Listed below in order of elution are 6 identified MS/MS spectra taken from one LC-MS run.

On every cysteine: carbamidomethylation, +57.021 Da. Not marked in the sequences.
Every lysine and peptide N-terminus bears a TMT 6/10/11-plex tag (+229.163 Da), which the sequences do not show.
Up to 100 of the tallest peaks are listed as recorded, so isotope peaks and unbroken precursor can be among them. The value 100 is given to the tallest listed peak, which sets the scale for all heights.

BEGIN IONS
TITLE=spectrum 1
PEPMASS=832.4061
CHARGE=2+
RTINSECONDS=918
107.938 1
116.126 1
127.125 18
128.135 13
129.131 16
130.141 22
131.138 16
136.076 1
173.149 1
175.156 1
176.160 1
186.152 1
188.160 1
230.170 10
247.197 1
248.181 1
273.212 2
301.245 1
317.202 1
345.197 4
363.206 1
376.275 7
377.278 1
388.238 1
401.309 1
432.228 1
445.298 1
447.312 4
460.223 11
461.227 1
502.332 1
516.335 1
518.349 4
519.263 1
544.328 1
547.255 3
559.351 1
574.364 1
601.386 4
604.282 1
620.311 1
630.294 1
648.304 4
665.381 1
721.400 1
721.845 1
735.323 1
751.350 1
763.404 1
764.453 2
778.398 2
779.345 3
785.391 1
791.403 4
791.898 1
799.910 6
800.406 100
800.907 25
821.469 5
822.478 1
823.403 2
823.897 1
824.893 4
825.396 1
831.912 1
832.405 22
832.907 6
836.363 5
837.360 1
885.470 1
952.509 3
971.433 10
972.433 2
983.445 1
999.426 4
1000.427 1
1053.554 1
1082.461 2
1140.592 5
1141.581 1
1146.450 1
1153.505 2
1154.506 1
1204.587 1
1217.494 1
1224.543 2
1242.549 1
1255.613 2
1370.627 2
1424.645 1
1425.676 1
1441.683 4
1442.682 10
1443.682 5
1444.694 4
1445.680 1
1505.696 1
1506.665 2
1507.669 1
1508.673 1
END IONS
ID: DN[+0.9840]STMGYM[+15.9949]AAK, 0.99
Mass error: -1.3 ppm
Backbone bonds with an ion: 10 of 10
From protein: Heat shock protein HSP 90-alpha (HSP90AA1, P11501)
Residues: 617-627
Order taken from the database: none
Explained peaks:
  376.275 y1
  447.312 y2
  518.349 y3
  665.381 y4
  885.470 y6
  1204.587 y9
  345.197 b1
  460.223 b2
  547.255 b3
  648.304 b4
  779.345 b5
  836.363 b6
  999.426 b7
  1217.494 b9
  601.386 y4-CH4SO
  764.453 y5-CH4SO
  821.469 y6-CH4SO
  952.509 y7-CH4SO
  1053.554 y8-CH4SO
  1140.592 y9-CH4SO
  1255.613 y10-CH4SO
  630.294 b4-H2O
  1082.461 b8-CH4SO
  1153.505 b9-CH4SO
  1224.543 b10-CH4SO
  317.202 a1
  432.228 a2
  519.263 a3
  620.311 a4
  751.350 a5
  971.433 a7
  800.406 p-CH4SO 2+
  823.403 p-H2O 2+
  832.405 p 2+
  136.076 Imm-Y
  230.170 intact tag
  127.125 tag reporter
  128.135 tag reporter
  129.131 tag reporter
  130.141 tag reporter
  131.138 tag reporter
  377.278 y1 M+1
  461.227 b2 M+1
  800.907 p-CH4SO 2+ M+1
  822.478 y6-CH4SO M+1
  832.907 p 2+ M+1
  837.360 b6 M+1
  972.433 a7 M+1
  1000.427 b7 M+1
  1154.506 b9-CH4SO M+1

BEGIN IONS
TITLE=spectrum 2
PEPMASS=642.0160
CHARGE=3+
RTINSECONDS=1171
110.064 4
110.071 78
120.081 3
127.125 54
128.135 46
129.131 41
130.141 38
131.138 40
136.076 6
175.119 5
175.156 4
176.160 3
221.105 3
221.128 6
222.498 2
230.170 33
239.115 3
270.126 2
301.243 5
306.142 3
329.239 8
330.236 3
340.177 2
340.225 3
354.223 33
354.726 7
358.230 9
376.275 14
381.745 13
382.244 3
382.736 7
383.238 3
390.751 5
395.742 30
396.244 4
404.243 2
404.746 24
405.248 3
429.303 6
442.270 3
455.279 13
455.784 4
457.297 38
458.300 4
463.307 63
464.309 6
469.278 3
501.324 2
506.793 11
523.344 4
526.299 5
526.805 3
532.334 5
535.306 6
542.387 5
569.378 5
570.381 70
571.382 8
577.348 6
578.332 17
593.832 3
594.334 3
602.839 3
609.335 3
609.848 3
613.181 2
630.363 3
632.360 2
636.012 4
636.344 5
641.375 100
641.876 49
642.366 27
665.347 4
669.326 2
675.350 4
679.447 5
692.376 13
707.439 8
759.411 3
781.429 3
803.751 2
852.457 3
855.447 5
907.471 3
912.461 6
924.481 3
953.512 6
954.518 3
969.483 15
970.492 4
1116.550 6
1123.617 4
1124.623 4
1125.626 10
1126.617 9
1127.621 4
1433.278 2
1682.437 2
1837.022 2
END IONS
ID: GAVLHTFGGYNN[+0.9840]SK, 0.95
Mass error: +0.3 ppm
Backbone bonds with an ion: 12 of 13
From protein: WD repeat-containing protein 82 (WDR82, Q5ZMV7)
Residues: 226-239
Order taken from the database: G1-A2
Explained peaks:
  376.275 y1
  463.307 y2
  578.332 y3
  692.376 y4
  855.447 y5
  912.461 y6
  969.483 y7
  1116.550 y8
  358.230 b2
  457.297 b3
  570.381 b4
  707.439 b5
  354.223 b5 2+
  404.746 b6 2+
  506.793 b8 2+
  535.306 b9 2+
  675.350 y4-NH3
  395.742 b6-H2O 2+
  469.278 b7-H2O 2+
  526.299 b9-H2O 2+
  665.347 b11-NH3 2+
  330.236 a2
  429.303 a3
  542.387 a4
  679.447 a5
  636.012 p-H2O 3+
  221.105 internal HT-H2O
  239.115 internal HT
  306.142 internal TFG
  110.071 Imm-H
  120.081 Imm-F
  136.076 Imm-Y
  230.170 intact tag
  127.125 tag reporter
  128.135 tag reporter
  129.131 tag reporter
  130.141 tag reporter
  131.138 tag reporter
  354.726 b5 2+ M+1
  396.244 b6-H2O 2+ M+1
  405.248 b6 2+ M+1
  458.300 b3 M+1
  464.309 y2 M+1
  526.805 b9-H2O 2+ M+1
  571.382 b4 M+1
  636.344 p-H2O 3+ M+1
  970.492 y7 M+1

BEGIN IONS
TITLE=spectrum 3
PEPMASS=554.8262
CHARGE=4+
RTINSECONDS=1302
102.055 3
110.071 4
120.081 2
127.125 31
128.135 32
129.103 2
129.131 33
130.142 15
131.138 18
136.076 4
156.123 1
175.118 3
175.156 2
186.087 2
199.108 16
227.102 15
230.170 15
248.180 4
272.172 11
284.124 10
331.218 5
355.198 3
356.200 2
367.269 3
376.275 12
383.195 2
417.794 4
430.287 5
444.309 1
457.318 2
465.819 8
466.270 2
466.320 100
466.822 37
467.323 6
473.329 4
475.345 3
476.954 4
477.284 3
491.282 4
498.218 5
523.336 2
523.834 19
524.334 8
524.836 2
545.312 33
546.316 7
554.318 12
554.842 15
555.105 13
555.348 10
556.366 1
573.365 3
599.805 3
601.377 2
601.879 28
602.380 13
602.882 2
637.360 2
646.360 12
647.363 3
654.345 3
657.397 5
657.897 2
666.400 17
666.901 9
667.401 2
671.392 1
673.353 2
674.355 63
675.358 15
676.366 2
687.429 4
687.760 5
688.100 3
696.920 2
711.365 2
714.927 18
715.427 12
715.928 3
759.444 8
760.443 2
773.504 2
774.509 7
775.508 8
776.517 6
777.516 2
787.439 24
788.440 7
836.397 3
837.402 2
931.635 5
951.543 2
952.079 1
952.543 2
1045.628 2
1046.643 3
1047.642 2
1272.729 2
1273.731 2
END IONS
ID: TVDELPEGVDPTKK selected as M+1, 0.99
Backbone bonds with an ion: 13 of 13
From protein: Villin like (VILL, A0A8V1A0T5)
Residues: 827-840
Order taken from the database: none
Explained peaks:
  376.275 y1
  367.269 y2 2+
  417.794 y3 2+
  931.635 y4
  466.320 y4 2+
  523.834 y5 2+
  573.365 y6 2+
  601.879 y7 2+
  666.400 y8 2+
  714.927 y9 2+
  476.954 y9 3+
  331.218 b1
  430.287 b2
  545.312 b3
  674.355 b4
  787.439 b5
  457.318 y4-H2O 2+
  657.397 y8-H2O 2+
  646.360 a4
  759.444 a5
  199.108 internal PT
  227.102 internal PE
  284.124 internal PEG
  383.195 internal PEGV
  498.218 internal PEGVD
  556.366 internal PTK
  671.392 internal DPTK
  102.055 Imm-E
  230.170 intact tag
  127.125 tag reporter
  128.135 tag reporter
  129.131 tag reporter
  130.142 tag reporter
  131.138 tag reporter
  466.822 y4 2+ M+1
  467.323 y4 2+ M+2
  477.284 y9 3+ M+1
  524.334 y5 2+ M+1
  524.836 y5 2+ M+2
  546.316 b3 M+1
  602.380 y7 2+ M+1
  602.882 y7 2+ M+2
  647.363 a4 M+1
  657.897 y8-H2O 2+ M+1
  666.901 y8 2+ M+1
  667.401 y8 2+ M+2
  675.358 b4 M+1
  676.366 b4 M+2
  715.427 y9 2+ M+1
  715.928 y9 2+ M+2
  760.443 a5 M+1
  788.440 b5 M+1

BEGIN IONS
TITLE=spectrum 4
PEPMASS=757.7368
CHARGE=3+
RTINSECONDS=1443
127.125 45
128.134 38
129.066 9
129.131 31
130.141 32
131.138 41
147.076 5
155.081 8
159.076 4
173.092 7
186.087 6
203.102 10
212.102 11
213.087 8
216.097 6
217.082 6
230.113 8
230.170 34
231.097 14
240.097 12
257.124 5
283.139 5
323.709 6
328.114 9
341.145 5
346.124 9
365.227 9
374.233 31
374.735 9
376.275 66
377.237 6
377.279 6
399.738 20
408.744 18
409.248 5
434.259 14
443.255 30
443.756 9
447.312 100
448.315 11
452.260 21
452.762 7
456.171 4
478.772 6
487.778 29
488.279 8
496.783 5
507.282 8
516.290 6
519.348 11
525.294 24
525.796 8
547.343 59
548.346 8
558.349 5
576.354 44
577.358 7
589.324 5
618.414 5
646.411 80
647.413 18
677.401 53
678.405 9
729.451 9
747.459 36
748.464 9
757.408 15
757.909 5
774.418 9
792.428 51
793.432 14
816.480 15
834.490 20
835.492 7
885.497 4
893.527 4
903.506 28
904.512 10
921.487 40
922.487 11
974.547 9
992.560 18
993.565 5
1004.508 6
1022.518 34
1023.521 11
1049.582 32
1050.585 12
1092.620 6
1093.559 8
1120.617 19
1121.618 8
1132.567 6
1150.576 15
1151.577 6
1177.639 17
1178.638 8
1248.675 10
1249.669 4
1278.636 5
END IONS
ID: FGIVTSSAGAGATEDTEAK selected as M+1, 0.99
Backbone bonds with an ion: 16 of 18
From protein: SAP domain-containing ribonucleoprotein (SARNP, Q5ZLP5)
Residues: 181-199
Order taken from the database: S7-A8, T13-E14
Explained peaks:
  376.275 y1
  447.312 y2
  576.354 y3
  677.401 y4
  792.428 y5
  1022.518 y7
  1093.559 y8
  1150.576 y9
  1278.636 y11
  377.237 b1
  434.259 b2
  547.343 b3
  646.411 b4
  747.459 b5
  834.490 b6
  992.560 b8
  1049.582 b9
  1120.617 b10
  1177.639 b11
  1248.675 b12
  558.349 y3-H2O
  774.418 y5-H2O
  1004.508 y7-H2O
  1132.567 y9-H2O
  729.451 b5-H2O
  816.480 b6-H2O
  903.506 b7-H2O
  974.547 b8-H2O
  519.348 a3
  618.414 a4
  1092.620 a10
  129.066 internal AG
  155.081 internal AT-H2O
  159.076 internal SA
  173.092 internal AT
  186.087 internal GAG
  203.102 internal TE-CO
  212.102 internal GAT-H2O
  213.087 internal TE-H2O
  216.097 internal SAG
  217.082 internal DT
  230.113 internal GAT
  231.097 internal TE
  257.124 internal AGAG
  328.114 internal TED-H2O
  346.124 internal TED
  230.170 intact tag
  127.125 tag reporter
  128.134 tag reporter
  129.131 tag reporter
  130.141 tag reporter
  131.138 tag reporter
  377.279 y1 M+1
  448.315 y2 M+1
  548.346 b3 M+1
  577.358 y3 M+1
  647.413 b4 M+1
  678.405 y4 M+1
  748.464 b5 M+1
  793.432 y5 M+1
  835.492 b6 M+1
  904.512 b7-H2O M+1
  993.565 b8 M+1
  1023.521 y7 M+1
  1050.585 b9 M+1
  1121.618 b10 M+1
  1151.577 y9 M+1
  1178.638 b11 M+1
  1249.669 b12 M+1

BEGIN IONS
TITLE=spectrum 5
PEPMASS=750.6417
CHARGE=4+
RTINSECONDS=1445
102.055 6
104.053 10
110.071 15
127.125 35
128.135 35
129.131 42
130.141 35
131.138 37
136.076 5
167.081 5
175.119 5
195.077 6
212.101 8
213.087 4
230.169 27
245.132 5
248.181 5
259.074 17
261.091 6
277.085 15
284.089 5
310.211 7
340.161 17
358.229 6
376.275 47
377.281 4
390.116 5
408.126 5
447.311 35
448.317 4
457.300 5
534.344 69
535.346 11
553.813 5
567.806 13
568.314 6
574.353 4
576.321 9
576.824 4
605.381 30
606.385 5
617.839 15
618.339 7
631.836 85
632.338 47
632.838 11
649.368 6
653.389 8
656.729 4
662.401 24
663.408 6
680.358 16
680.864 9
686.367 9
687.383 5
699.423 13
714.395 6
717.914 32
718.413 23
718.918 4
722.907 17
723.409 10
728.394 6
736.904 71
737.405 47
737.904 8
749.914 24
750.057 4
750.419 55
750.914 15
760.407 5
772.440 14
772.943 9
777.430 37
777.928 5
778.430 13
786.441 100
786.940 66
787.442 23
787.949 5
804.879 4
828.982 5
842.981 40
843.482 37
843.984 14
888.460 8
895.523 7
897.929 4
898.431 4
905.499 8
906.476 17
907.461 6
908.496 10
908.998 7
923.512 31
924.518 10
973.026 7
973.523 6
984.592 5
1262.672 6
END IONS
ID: QVIESHPNQPLVIMEM[+15.9949]EN[+0.9840]GASAK selected as M+2, 0.90
Backbone bonds with an ion: 18 of 22
Order taken from the database: I3-E4, S5-H6, P7-N8, V12-I13
Explained peaks:
  376.275 y1
  447.311 y2
  534.344 y3
  605.381 y4
  662.401 y5
  777.430 y6
  906.476 y7
  358.229 b1
  457.300 b2
  699.423 b4
  923.512 b6
  567.806 b8 2+
  1262.672 b9
  631.836 b9 2+
  680.358 b10 2+
  736.904 b11 2+
  842.981 b13 2+
  908.496 b14 2+
  973.026 b15 2+
  760.407 y6-NH3
  888.460 y7-H2O
  905.499 b6-H2O
  728.394 b11-NH3 2+
  895.523 a6
  212.101 internal PN
  245.132 internal IM
  259.074 internal EM[+15.9949]-H2O
  261.091 internal ME
  277.085 internal EM[+15.9949]
  310.211 internal PLV
  340.161 internal PNQ
  390.116 internal MEM[+15.9949]-H2O
  408.126 internal MEM[+15.9949]
  649.368 internal PNQPLV
  102.055 Imm-E
  104.053 Imm-M
  110.071 Imm-H
  230.169 intact tag
  127.125 tag reporter
  128.135 tag reporter
  129.131 tag reporter
  130.141 tag reporter
  131.138 tag reporter
  377.281 y1 M+1
  448.317 y2 M+1
  535.346 y3 M+1
  606.385 y4 M+1
  632.338 b9 2+ M+1
  632.838 b9 2+ M+2
  663.408 y5 M+1
  680.864 b10 2+ M+1
  737.405 b11 2+ M+1
  737.904 b11 2+ M+2
  778.430 y6 M+1
  843.482 b13 2+ M+1
  843.984 b13 2+ M+2
  908.998 b14 2+ M+1
  924.518 b6 M+1
  973.523 b15 2+ M+1

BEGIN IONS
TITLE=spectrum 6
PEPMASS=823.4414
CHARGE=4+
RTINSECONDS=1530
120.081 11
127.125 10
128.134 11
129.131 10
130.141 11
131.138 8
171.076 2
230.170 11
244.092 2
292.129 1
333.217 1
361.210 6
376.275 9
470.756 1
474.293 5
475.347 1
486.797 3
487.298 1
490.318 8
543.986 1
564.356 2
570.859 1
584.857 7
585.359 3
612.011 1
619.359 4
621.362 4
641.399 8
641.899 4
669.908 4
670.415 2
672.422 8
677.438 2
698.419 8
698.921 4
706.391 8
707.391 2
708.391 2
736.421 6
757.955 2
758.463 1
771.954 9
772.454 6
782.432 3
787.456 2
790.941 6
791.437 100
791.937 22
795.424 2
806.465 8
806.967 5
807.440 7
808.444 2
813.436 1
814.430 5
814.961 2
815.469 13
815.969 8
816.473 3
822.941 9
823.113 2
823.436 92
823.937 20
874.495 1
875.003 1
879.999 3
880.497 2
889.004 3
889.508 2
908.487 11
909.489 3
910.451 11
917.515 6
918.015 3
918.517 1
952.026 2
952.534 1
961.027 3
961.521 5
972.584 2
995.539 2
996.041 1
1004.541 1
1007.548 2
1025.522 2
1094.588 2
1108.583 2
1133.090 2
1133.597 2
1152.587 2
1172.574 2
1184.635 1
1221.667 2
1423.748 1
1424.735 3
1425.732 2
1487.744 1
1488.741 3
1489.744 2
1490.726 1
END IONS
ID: KEQQPVLGGFSFGSSSTSVTTSENK selected as M+1, 0.99
Backbone bonds with an ion: 19 of 24
From protein: Nuclear pore complex protein Nup153 (NUP153, A0A8V0YGY2)
Residues: 1002-1026
Order taken from the database: K1-Q4, P5-V6, S16-T17
Explained peaks:
  376.275 y1
  490.318 y2
  619.359 y3
  706.391 y4
  807.440 y5
  908.487 y6
  1007.548 y7
  1094.588 y8
  972.584 b4
  486.797 b4 2+
  584.857 b6 2+
  641.399 b7 2+
  669.908 b8 2+
  698.419 b9 2+
  771.954 b10 2+
  815.469 b11 2+
  889.004 b12 2+
  917.515 b13 2+
  961.027 b14 2+
  1004.541 b15 2+
  806.465 b11-H2O 2+
  879.999 b12-H2O 2+
  952.026 b14-H2O 2+
  995.539 b15-H2O 2+
  1133.090 b18-H2O 2+
  292.129 internal GFS
  120.081 Imm-F
  230.170 intact tag
  127.125 tag reporter
  128.134 tag reporter
  129.131 tag reporter
  130.141 tag reporter
  131.138 tag reporter
  487.298 b4 2+ M+1
  585.359 b6 2+ M+1
  641.899 b7 2+ M+1
  670.415 b8 2+ M+1
  698.921 b9 2+ M+1
  707.391 y4 M+1
  772.454 b10 2+ M+1
  806.967 b11-H2O 2+ M+1
  808.444 y5 M+1
  815.969 b11 2+ M+1
  816.473 b11 2+ M+2
  880.497 b12-H2O 2+ M+1
  889.508 b12 2+ M+1
  909.489 y6 M+1
  918.015 b13 2+ M+1
  918.517 b13 2+ M+2
  952.534 b14-H2O 2+ M+1
  961.521 b14 2+ M+1
  996.041 b15-H2O 2+ M+1
  1133.597 b18-H2O 2+ M+1

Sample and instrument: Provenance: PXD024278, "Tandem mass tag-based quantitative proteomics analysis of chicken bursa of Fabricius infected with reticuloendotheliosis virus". The biological source of the sample is Gallus gallus. Digestion: trypsin. Mass spectrometer Q Exactive Plus, fragmentation HCD.